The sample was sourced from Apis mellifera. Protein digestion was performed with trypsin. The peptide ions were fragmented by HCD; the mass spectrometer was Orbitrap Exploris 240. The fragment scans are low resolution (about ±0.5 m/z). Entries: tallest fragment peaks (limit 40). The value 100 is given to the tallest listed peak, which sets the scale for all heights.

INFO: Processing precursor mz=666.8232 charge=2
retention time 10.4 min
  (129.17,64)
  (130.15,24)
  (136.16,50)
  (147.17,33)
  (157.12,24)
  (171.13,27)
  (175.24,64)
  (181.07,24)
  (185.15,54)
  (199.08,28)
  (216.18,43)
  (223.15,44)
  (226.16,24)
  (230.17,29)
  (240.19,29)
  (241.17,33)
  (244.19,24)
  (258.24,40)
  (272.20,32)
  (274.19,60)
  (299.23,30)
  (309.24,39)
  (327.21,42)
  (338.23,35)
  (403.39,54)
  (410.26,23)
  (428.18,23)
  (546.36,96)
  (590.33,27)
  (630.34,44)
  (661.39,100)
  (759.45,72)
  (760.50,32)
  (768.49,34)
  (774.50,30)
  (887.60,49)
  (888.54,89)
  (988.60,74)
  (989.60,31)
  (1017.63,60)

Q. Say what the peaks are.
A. y1 = 175.24, y2 = 274.19, y3 = 403.39, y5 = 630.34, y6 = 759.45, y7 = 887.60, y8 = 988.60, y1-18 = 157.12, b2-18 = 199.08, b3-18 = 327.21, b4-18 = 428.18, y6+i = 760.50, y8+i = 989.60

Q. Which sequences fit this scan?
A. ESQTQENIEVR
How sure: 0.99